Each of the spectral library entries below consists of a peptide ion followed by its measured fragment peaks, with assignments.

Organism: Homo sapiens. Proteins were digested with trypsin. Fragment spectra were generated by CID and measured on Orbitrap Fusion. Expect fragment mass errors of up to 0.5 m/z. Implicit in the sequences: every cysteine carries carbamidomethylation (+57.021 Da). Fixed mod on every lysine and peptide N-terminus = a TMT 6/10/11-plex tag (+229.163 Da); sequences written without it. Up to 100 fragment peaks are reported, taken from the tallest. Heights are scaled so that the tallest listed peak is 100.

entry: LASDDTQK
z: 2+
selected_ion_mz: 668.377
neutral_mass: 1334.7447
mass_to_charge: [230.21,252.08,269.84,329.61,343.22,372.32,376.21,386.04,397.24,414.80,430.21,476.66,500.34,501.29,504.03,511.04,515.89,519.32,522.44,531.26,539.79,547.23,549.32,564.23,566.26,575.56,578.68,586.26,589.30,590.38,604.26,605.28,606.18,608.26,616.27,619.33,624.26,625.32,628.39,630.20,633.01,636.23,637.08,638.28,643.21,645.22,648.33,650.21,651.14,652.04,653.05,656.27,657.26,659.18,660.12,661.28,686.47,706.19,713.94,715.05,720.32,731.28,748.41,758.37,764.70,770.15,771.19,775.43,780.23,805.12,817.56,827.79,835.29,848.05,849.27,878.32,904.39,905.30,914.98,922.42,934.26,942.29,945.18,960.30,978.35,984.18,993.13,994.00,999.11,1007.29,1106.40,1116.76,1149.27,1177.28,1178.42,1179.46,1180.44,1181.52,1182.65,1222.40]
relInt: [56,26,27,33,52,28,56,30,29,26,27,27,34,29,33,37,37,26,28,26,26,38,34,26,32,31,26,27,28,28,28,100,36,28,97,32,28,44,30,28,27,39,40,31,30,27,36,32,27,31,39,49,32,85,35,26,52,27,26,33,80,81,26,28,26,28,27,31,26,26,35,30,38,50,26,30,30,27,27,61,28,26,27,32,27,26,53,35,28,27,30,26,26,27,45,37,42,42,26,26]
ion: [null,null,null,null,"b1",null,"y1",null,null,null,null,null,null,"b3",null,null,null,null,null,null,null,null,null,null,null,null,null,null,null,null,null,"y3","y3 isotope",null,"b4",null,null,null,null,null,null,null,null,null,null,null,null,null,null,null,null,null,null,"parent-H2O++",null,null,null,null,null,null,"y4","b5",null,null,null,null,null,null,null,null,null,null,"y5",null,null,null,null,null,null,"y6",null,"b7-H2O",null,"b7",null,null,null,null,null,null,null,null,null,null,null,null,null,null,null,null]
Confidence: 99%

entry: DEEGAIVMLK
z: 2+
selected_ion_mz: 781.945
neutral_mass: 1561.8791
mass_to_charge: [345.23,372.01,376.20,377.21,402.03,447.32,473.75,474.47,489.28,491.41,530.10,603.22,604.37,607.43,620.38,635.24,639.25,648.98,651.23,659.08,660.22,667.41,677.36,682.68,703.40,704.55,718.23,719.43,720.50,727.39,728.31,731.26,749.98,754.35,755.44,758.55,760.78,762.12,763.69,765.10,766.13,767.15,769.06,770.17,771.09,772.02,773.13,810.62,812.50,819.36,822.39,824.36,832.58,835.29,836.31,843.34,844.40,851.38,854.49,861.26,862.62,872.40,873.48,875.43,878.49,885.53,886.56,901.38,903.66,905.88,906.95,910.92,917.02,920.87,925.55,939.15,942.55,943.48,947.93,960.51,961.63,970.26,987.22,993.41,1017.91,1027.10,1071.54,1074.50,1075.58,1089.58,1168.61,1186.59,1187.57,1188.57,1218.66,1333.72,1405.77,1406.69,1407.72,1408.78]
relInt: [35,20,76,32,23,20,24,28,45,30,23,71,26,19,100,19,20,22,26,19,29,21,24,22,26,20,22,72,25,24,21,57,38,26,31,21,37,22,21,20,19,27,25,52,29,24,67,30,19,21,20,21,39,20,26,19,92,21,20,20,19,20,22,20,20,25,23,27,34,25,27,23,22,27,21,22,19,71,20,62,25,19,29,21,19,23,22,55,21,45,19,22,84,19,45,27,50,46,59,47]
ion: ["b1",null,"y1",null,null,null,null,null,"y2",null,null,"b3","b3 isotope",null,"y3",null,null,null,null,null,"b4",null,null,null,null,null,null,"y4","y4 isotope",null,null,"b5",null,null,null,null,null,null,null,null,null,null,null,null,null,null,"parent-H2O++",null,null,null,null,null,"y5",null,null,null,"b6",null,null,null,null,null,null,null,null,null,null,null,"y6",null,null,null,null,null,"b7-H2O",null,null,"b7",null,"y7","y7 isotope",null,null,null,null,null,null,"b8","b8 isotope","y8",null,null,"b9","b9 isotope","y9",null,null,null,null,null]
Confidence: 99%

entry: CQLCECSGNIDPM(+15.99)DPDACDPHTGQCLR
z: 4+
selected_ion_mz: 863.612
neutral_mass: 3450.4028
mass_to_charge: [398.37,475.79,476.79,484.83,485.94,518.13,529.96,559.28,601.33,602.40,603.52,608.05,608.98,614.53,630.23,631.21,632.12,633.32,646.29,647.18,657.76,658.52,684.07,712.45,716.26,726.38,727.25,734.38,735.37,740.96,758.36,763.78,764.69,770.03,777.70,784.54,791.29,801.93,811.92,814.80,817.96,820.40,821.41,822.32,823.66,825.15,827.56,829.50,830.55,831.56,832.57,834.12,839.22,843.48,845.34,847.87,849.38,854.30,867.07,876.75,883.60,904.26,911.52,912.41,919.11,920.33,931.16,936.26,939.02,960.21,968.63,969.47,970.43,974.28,1025.99,1037.56,1038.72,1049.01,1059.96,1060.97,1069.16,1080.31,1081.38,1082.48,1154.68,1167.61,1173.39,1202.29,1210.74,1211.53,1242.10,1242.83,1338.65,1339.63,1451.49,1452.63,1566.60,1567.63,1641.68,1642.63]
relInt: [1,5,2,22,2,2,1,2,1,1,2,11,2,1,2,2,2,2,4,2,2,2,2,2,2,11,2,3,2,2,2,4,2,3,2,2,2,2,2,2,2,1,3,2,3,1,2,2,3,5,2,2,2,19,2,100,2,3,2,2,2,2,7,2,2,3,2,2,2,2,7,7,2,2,2,4,2,1,2,3,2,2,2,2,2,2,2,3,21,6,4,2,2,1,2,2,5,3,3,2]
ion: [null,null,null,"y8++",null,null,null,null,null,null,null,null,null,null,null,"b3",null,"y5",null,null,"y11++",null,null,null,"y6-H2O","b10++",null,"y6","y6 isotope",null,null,"y13++",null,null,null,null,"b4",null,null,null,null,null,"y14++",null,null,null,null,null,null,null,null,null,null,null,null,null,null,null,null,null,null,null,null,null,null,"b5",null,null,null,null,"y8",null,null,null,null,null,null,null,null,null,null,"b6",null,null,null,null,null,null,null,null,null,null,null,null,"b10","b10 isotope","b11","b11 isotope","y14","y14 isotope"]
Confidence: 90%